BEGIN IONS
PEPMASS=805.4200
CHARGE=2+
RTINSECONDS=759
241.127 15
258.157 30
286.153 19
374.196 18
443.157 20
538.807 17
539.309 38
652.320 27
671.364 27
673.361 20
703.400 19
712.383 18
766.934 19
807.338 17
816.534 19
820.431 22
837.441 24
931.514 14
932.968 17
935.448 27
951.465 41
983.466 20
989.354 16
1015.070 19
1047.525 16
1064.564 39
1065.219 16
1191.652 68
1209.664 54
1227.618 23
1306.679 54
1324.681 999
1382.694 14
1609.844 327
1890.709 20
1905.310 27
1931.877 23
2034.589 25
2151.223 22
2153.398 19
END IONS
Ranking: {"WVPYINGKFKKDD": "99%"}
Modifications: none
Calculated mass: 1608.8300 Da
Precursor error: -2.8 ppm
Explained intensity: 55%
Backbone bonds with an ion: 6 of 12
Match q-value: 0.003
From protein: Cytochrome b-c1 complex subunit 10 (Uqcr11, Q9CPX8)
Position in protein: 44-56
Organism: Mus musculus
Observed mass: 1608.825 Da
Stretches of unproven order: I5-N6, G7-K8, F9-D13
Explained peaks:
652.320	y5
837.441	y7
1064.564	y9
1227.618	y10
1324.681	y11
712.383	y12++
286.153	b2
1306.679	y11-H2O
258.157	a2
673.361	internal PYINGK

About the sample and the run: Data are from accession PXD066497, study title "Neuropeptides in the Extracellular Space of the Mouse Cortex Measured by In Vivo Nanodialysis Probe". Sample: Mus musculus. Neuropeptides in the extracellular space of mouse primary somatosensory cortex were sampled in vivo with a membrane-free silicon nanodialysis probe and analysed by LC-MS (DDA-PASEF discovery, PRM-PASEF targeted). Somatosensory cortex tissue extracts were analysed by DDA to build a spectral library and to compare peptides with local mRNA expression. Data were acquired on peptides that had not been treated with a protease. For these measurements the instrument was timsTOF Pro.